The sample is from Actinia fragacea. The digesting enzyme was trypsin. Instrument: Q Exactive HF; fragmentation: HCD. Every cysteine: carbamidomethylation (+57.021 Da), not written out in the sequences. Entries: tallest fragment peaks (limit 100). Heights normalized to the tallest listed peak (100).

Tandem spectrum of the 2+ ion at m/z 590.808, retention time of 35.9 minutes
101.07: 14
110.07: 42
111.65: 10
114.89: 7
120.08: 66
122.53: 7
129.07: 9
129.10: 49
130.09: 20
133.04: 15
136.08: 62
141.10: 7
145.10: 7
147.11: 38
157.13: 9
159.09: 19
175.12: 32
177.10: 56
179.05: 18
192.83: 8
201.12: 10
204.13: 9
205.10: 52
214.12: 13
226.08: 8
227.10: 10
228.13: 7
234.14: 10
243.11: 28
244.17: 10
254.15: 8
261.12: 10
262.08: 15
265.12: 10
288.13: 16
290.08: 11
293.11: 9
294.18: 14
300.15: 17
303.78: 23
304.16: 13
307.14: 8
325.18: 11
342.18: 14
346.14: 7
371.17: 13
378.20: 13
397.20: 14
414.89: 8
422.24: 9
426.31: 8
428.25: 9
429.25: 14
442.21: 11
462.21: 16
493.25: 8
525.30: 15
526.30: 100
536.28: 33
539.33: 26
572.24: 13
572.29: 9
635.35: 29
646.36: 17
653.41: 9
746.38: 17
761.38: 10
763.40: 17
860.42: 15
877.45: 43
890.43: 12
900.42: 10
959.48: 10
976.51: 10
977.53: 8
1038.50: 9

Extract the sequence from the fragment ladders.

Neutral precursor mass: 1179.601 Da, from m/z 590.808 at charge 2+.

The y ions, taken from the C-terminus, build up from water plus a proton (19.018):
y1 147.11: +128.09 = K
y2 294.18: +147.07 = F
y3 422.24: +128.06 = Q
y4 536.28: +114.04 = N
y5 635.35: +99.07 = V
y6 763.40: +128.05 = Q
y7 877.45: +114.05 = N
y8 976.51: +99.06 = V
Delta (MH+ - last y): 204.10 = a gap, perhaps F + G

b ions in order from the N-terminus, measured from a proton (1.007):
b2 205.10: +204.09 = a gap, perhaps F + G
b3 304.16: +99.06 = V

The steps fix [204.09 Da]VNQVNQFK, where a mass stands for residues that they leave open.

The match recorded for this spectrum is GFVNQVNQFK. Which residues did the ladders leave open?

Gap 204.09 -> GF (204.090)
Peptide mass: 1179.604 Da (calculated).

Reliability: almost certain
Marked peaks:
- 101.07: imm Q
- 120.08: imm F
- 129.10: y1-H2O
- 130.09: y1-NH3
- 147.11: y1
- 177.10: a2
- 205.10: b2
- 294.18: y2
- 304.16: b3
- 342.18: int. VNQ
- 422.24: y3
- 536.28: y4
- 635.35: y5
- 746.38: y6-NH3
- 763.40: y6
- 860.42: y7-NH3
- 877.45: y7
- 959.48: y8-NH3
- 976.51: y8